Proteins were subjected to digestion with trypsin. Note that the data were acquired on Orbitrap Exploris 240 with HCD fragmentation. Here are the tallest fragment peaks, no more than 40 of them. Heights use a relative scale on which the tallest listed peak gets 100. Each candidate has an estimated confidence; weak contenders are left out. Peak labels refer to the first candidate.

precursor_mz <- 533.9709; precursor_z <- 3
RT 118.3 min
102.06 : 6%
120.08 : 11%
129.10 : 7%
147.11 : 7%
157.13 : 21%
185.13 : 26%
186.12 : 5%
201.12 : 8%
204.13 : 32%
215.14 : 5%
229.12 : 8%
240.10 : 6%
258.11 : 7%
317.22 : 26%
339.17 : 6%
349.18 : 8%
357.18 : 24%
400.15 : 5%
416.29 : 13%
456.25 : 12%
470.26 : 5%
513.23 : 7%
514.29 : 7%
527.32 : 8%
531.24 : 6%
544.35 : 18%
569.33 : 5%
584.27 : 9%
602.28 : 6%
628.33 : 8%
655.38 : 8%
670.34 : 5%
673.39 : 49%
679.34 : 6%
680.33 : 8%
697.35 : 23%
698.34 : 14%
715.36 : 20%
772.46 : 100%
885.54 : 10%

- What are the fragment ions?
  y1 147.11, y2 204.13, y3 317.22, y4 416.29, y5 544.35, y6 673.39, y8 885.54, b2 185.13, b5 514.29, b6 628.33, b7 715.36, y1-H2O 129.10, y2-H2O 186.12, y5-NH3 527.32, y6-H2O 655.38, b7-H2O 697.35, b7-NH3 698.34, a2 157.13, int LT 215.14, int EQ-H2O 240.10, int EQ 258.11, int EQV-H2O 339.17, int EQV 357.18, int VIEQ 470.26, imm. E 102.06

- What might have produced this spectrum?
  {"IALTDNSVIEQVLGK": "95%"}

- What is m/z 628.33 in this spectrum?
  m/z 628.33 is labelled b6, which refers to the first 6 residues (IALTDN), charge 1+.

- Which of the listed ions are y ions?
  y1, y2, y3, y4, y5, y6 and y8.